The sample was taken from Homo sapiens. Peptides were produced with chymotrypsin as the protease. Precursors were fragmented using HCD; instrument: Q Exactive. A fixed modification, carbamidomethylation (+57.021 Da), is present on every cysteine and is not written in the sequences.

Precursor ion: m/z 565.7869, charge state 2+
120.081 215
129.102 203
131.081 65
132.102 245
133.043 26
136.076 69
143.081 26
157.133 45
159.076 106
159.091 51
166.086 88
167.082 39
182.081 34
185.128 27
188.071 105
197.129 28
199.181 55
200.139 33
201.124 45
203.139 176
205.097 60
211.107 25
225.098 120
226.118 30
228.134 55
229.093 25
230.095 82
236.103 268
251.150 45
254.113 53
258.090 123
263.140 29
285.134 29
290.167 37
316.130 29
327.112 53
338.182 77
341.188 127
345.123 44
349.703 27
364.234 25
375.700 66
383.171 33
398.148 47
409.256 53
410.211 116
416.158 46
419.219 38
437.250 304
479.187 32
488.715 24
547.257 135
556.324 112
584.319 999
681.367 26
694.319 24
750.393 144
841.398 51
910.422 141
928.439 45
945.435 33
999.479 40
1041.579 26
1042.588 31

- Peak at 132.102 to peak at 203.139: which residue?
  The match is alanine (A): gap 71.037, residue mass 71.037.

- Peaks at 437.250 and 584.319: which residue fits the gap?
  The gap comes to 147.069. The residue that fits is phenylalanine (F), residue mass 147.068.

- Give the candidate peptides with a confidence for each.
  HSLVFPCSAL (high, 99%)

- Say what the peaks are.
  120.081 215 imm. F
129.102 203 ?
131.081 65 int(SA-CO)
132.102 245 y(1)
133.043 26 imm. C(cam)
136.076 69 ?
143.081 26 ?
157.133 45 ?
159.076 106 int(SA)
159.091 51 ?
166.086 88 ?
167.082 39 ?
182.081 34 ?
185.128 27 y(2)-H2O
188.071 105 ?
197.129 28 ?
199.181 55 ?
200.139 33 ?
201.124 45 int(SL)
203.139 176 y(2)
205.097 60 ?
211.107 25 ?
225.098 120 b(2)
226.118 30 ?
228.134 55 ?
229.093 25 ?
230.095 82 int(PC-CO)
236.103 268 ?
251.150 45 ?
254.113 53 ?
258.090 123 int(PC)
263.140 29 ?
285.134 29 ?
290.167 37 y(3)
316.130 29 ?
327.112 53 int(PCS-H2O)
338.182 77 b(3)
341.188 127 b(6)^2
345.123 44 int(PCS)
349.703 27 ?
364.234 25 ?
375.700 66 ?
383.171 33 ?
398.148 47 ?
409.256 53 a(4)
410.211 116 ?
416.158 46 int(PCSA)
419.219 38 ?
437.250 304 b(4)
479.187 32 ?
488.715 24 ?
547.257 135 y(5)
556.324 112 a(5)
584.319 999 b(5)
681.367 26 b(6)
694.319 24 y(6)
750.393 144 ?
841.398 51 b(7)
910.422 141 b(8)-H2O
928.439 45 b(8)
945.435 33 ?
999.479 40 b(9)
1041.579 26 ?
1042.588 31 ?

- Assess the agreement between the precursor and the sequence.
  Compared with the calculated m/z (565.7868), the error amounts to +0.2 ppm.

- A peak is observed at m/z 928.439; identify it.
  The peak at m/z 928.439 is b(8): the first 8 residues (HSLVFPCS), charge 1+.

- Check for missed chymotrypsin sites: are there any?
  1 left uncut: after L3.